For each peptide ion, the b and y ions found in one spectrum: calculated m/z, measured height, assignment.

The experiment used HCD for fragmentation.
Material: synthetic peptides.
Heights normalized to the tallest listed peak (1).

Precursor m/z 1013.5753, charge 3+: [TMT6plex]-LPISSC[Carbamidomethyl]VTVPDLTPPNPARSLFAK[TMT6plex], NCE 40
1853.048 / 0.19 (y15)
1755.995 / 0.02 (y14)
1640.969 / 0.12 (y13)
1527.885 / 0.05 (y12)
1426.837 / 0.40 (y11)
1398.750 / 0.05 (b11)
1348.736 / 0.05 (y23++)
1329.784 / 0.13 (y10)
1283.723 / 0.03 (b10)
1243.667 / 0.05 (y21++)
1232.731 / 0.04 (y9)
1200.151 / 0.02 (y20++)
1186.670 / 0.14 (b9)
1156.635 / 0.03 (y19++)
1118.688 / 0.15 (y8)
1087.602 / 0.27 (b8)
1027.086 / 0.07 (y17++)
986.554 / 0.18 (b7)
976.562 / 0.07 (y16++)
950.598 / 0.03 (y6)
927.028 / 0.36 (y15++)
887.486 / 0.29 (b6)
878.501 / 0.02 (y14++)
820.988 / 0.33 (y13++)
794.497 / 0.13 (y5)
764.446 / 0.09 (y12++)
727.455 / 0.10 (b5)
713.922 / 0.63 (y11++)
707.465 / 0.05 (y4)
665.396 / 0.07 (y10++)
640.423 / 0.16 (b4)
616.869 / 0.01 (y9++)
594.381 / 0.12 (y3)
559.848 / 0.09 (y8++)
553.391 / 0.25 (b3)
447.313 / 0.11 (y2)
440.307 / 0.14 (b2)
376.276 / 0.22 (y1)
343.254 / 1.00 (b1)

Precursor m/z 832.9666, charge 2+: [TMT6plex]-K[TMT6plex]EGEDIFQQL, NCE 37
1405.773 / 0.02 (b8)
1277.714 / 0.04 (b7)
1130.646 / 0.05 (b6)
1017.562 / 0.15 (b5)
902.535 / 0.02 (b4)
767.419 / 0.04 (b9++)
716.471 / 0.02 (b2)
703.390 / 0.16 (b8++)
648.372 / 0.05 (y5)
639.361 / 0.19 (b7++)
587.428 / 0.04 (b1)
565.827 / 0.24 (b6++)
509.284 / 1.00 (b5++)
260.160 / 0.04 (y2)
132.102 / 0.03 (y1)

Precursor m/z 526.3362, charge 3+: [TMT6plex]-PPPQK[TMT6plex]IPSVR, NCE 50
1250.778 / 0.29 (y9)
1153.725 / 0.24 (y8)
1056.673 / 0.04 (y7)
928.614 / 0.05 (y6)
649.387 / 0.12 (b4)
625.893 / 0.09 (y9++)
577.366 / 0.12 (y8++)
571.356 / 0.12 (y5)
560.368 / 0.05 (b6++)
528.840 / 0.02 (y7++)
503.826 / 0.29 (b5++)
458.272 / 0.52 (y4)
424.276 / 0.06 (b2)
361.219 / 0.03 (y3)
327.223 / 0.26 (b1)
274.187 / 0.09 (y2)
175.119 / 1.00 (y1)

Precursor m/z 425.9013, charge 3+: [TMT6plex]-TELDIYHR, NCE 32
801.456 / 0.07 (b5)
703.352 / 0.18 (y5)
688.371 / 1.00 (b4)
588.325 / 0.21 (y4)
573.345 / 0.20 (b3)
475.241 / 0.86 (y3)
460.260 / 0.72 (b2)
352.180 / 0.02 (y5++)
331.218 / 0.09 (b1)
312.178 / 0.36 (y2)
294.666 / 0.07 (y4++)
238.124 / 0.12 (y3++)
175.119 / 0.29 (y1)
156.593 / 0.07 (y2++)

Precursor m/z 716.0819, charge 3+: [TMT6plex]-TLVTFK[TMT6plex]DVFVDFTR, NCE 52
998.494 / 0.04 (y8)
883.467 / 0.16 (y7)
791.486 / 0.04 (b5)
784.399 / 0.04 (y6)
681.924 / 0.04 (b8++)
644.418 / 0.22 (b4)
637.330 / 0.05 (y5)
632.389 / 0.38 (b7++)
574.876 / 0.04 (b6++)
543.370 / 0.36 (b3)
538.262 / 0.09 (y4)
444.302 / 0.73 (b2)
423.235 / 1.00 (y3)
331.218 / 1.00 (b1)
276.167 / 0.15 (y2)
175.119 / 0.95 (y1)

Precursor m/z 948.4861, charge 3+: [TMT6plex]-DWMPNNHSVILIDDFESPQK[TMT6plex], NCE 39
1533.836 / 0.04 (y11)
1420.752 / 0.08 (y10)
1307.668 / 0.11 (y9)
1194.584 / 0.21 (y8)
1124.515 / 0.08 (b7)
1079.557 / 0.10 (y7)
987.456 / 0.57 (b6)
964.530 / 0.15 (y6)
873.413 / 0.25 (b5)
817.462 / 0.18 (y5)
768.895 / 0.06 (b11++)
712.353 / 0.30 (b10++)
688.419 / 0.56 (y4)
662.317 / 0.81 (b3)
655.811 / 0.38 (b9++)
606.277 / 0.93 (b8++)
601.387 / 1.00 (y3)
562.761 / 0.52 (b7++)
531.276 / 0.28 (b2)
504.334 / 0.09 (y2)
376.276 / 0.49 (y1)
345.197 / 0.23 (b1)
301.197 / 0.05 (y3++)

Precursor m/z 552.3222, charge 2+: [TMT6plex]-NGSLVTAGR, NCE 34
929.525 / 0.31 (b8)
872.504 / 0.22 (b7)
801.467 / 0.41 (b6)
760.431 / 0.36 (y8)
703.410 / 0.11 (y7)
700.419 / 0.80 (b5)
616.378 / 0.10 (y6)
601.351 / 1.00 (b4)
503.294 / 0.18 (y5)
488.267 / 0.43 (b3)
404.225 / 0.20 (y4)
401.235 / 0.40 (b2)
344.213 / 0.53 (b1)
303.178 / 0.16 (y3)
232.140 / 0.13 (y2)
175.119 / 0.94 (y1)

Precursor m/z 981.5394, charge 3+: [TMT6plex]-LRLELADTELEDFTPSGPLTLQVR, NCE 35
1902.981 / 0.01 (y17)
1875.990 / 0.02 (b14)
1774.943 / 0.01 (b13)
1672.891 / 0.02 (y15)
1627.874 / 0.17 (b12)
1559.806 / 0.05 (y14)
1512.847 / 0.04 (b11)
1430.764 / 0.10 (y13)
1383.804 / 0.03 (b10)
1315.737 / 0.11 (y12)
1270.720 / 0.18 (b9)
1168.668 / 0.17 (y11)
1141.678 / 0.03 (b8)
1067.621 / 1.00 (y10)
1040.630 / 0.19 (b7)
970.568 / 0.23 (y9)
938.499 / 0.04 (b14++)
925.603 / 0.03 (b6)
887.975 / 0.08 (b13++)
883.536 / 0.20 (y8)
854.566 / 0.03 (b5)
826.515 / 0.13 (y7)
814.441 / 0.83 (b12++)
756.927 / 0.18 (b11++)
741.482 / 0.05 (b4)
729.462 / 0.04 (y6)
692.406 / 0.18 (b10++)
635.864 / 0.46 (b9++)
616.378 / 0.10 (y5)
571.343 / 0.08 (b8++)
534.314 / 0.07 (y10++)
520.819 / 0.43 (b7++)
515.330 / 0.05 (y4)
499.355 / 0.01 (b2)
463.305 / 0.04 (b6++)
427.787 / 0.02 (b5++)
402.246 / 0.05 (y3)
371.245 / 0.03 (b4++)
343.254 / 0.02 (b1)
274.187 / 0.03 (y2)
175.119 / 0.09 (y1)

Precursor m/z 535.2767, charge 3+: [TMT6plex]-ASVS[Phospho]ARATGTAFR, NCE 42
723.378 / 0.35 (y7)
551.294 / 0.41 (y5)
494.272 / 0.12 (y4)
487.308 / 0.14 (b3)
475.762 / 0.20 (y9++)
440.243 / 0.05 (y8++)
393.224 / 0.13 (y3)
388.239 / 0.30 (b2)
322.187 / 0.09 (y2)
301.207 / 0.20 (b1)
175.119 / 1.00 (y1)

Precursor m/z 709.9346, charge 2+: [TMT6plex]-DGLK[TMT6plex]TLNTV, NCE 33
1200.735 / 0.02 (b7)
1086.692 / 0.03 (b6)
1074.672 / 0.14 (y8)
1017.651 / 0.03 (y7)
973.608 / 0.03 (b5)
904.567 / 0.06 (y6)
872.561 / 0.04 (b4)
651.395 / 0.63 (b8++)
600.871 / 1.00 (b7++)
543.850 / 0.51 (b6++)
515.303 / 0.11 (b3)
487.308 / 0.34 (b5++)
436.784 / 0.18 (b4++)
402.219 / 0.06 (b2)
345.197 / 0.42 (b1)
333.177 / 0.02 (y3)
219.134 / 0.06 (y2)

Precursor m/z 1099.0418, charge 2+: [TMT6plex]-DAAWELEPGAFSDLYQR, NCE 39
1710.812 / 0.06 (y14)
1524.733 / 0.10 (y13)
1395.690 / 0.24 (y12)
1282.606 / 0.15 (y11)
1153.564 / 1.00 (y10)
1141.573 / 0.04 (b8)
1056.511 / 0.04 (y9)
1044.520 / 0.60 (b7)
999.489 / 0.05 (y8)
928.452 / 0.09 (y7)
915.477 / 0.38 (b6)
802.393 / 0.94 (b5)
781.384 / 0.05 (y6)
694.352 / 0.06 (y5)
673.351 / 0.43 (b4)
579.325 / 0.93 (y4)
487.271 / 0.92 (b3)
466.241 / 0.07 (y3)
416.234 / 0.65 (b2)
345.197 / 0.77 (b1)
303.178 / 0.06 (y2)
175.119 / 0.32 (y1)

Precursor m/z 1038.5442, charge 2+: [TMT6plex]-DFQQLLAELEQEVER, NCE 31
1901.969 / 0.15 (b14)
1731.891 / 0.43 (y14)
1673.858 / 0.13 (b12)
1584.823 / 0.34 (y13)
1456.764 / 0.31 (y12)
1416.757 / 0.35 (b10)
1328.706 / 0.42 (y11)
1287.715 / 0.30 (b9)
1215.622 / 0.71 (y10)
1174.631 / 0.54 (b8)
1102.537 / 0.87 (y9)
1045.588 / 0.69 (b7)
1031.500 / 0.38 (y8)
974.551 / 1.00 (b6)
902.458 / 0.67 (y7)
861.467 / 0.93 (b5)
748.383 / 0.67 (b4)
660.331 / 0.53 (y5)
620.324 / 0.58 (b3)
492.266 / 0.31 (b2)
403.230 / 0.27 (y3)
345.197 / 0.76 (b1)
304.162 / 0.10 (y2)
175.119 / 0.59 (y1)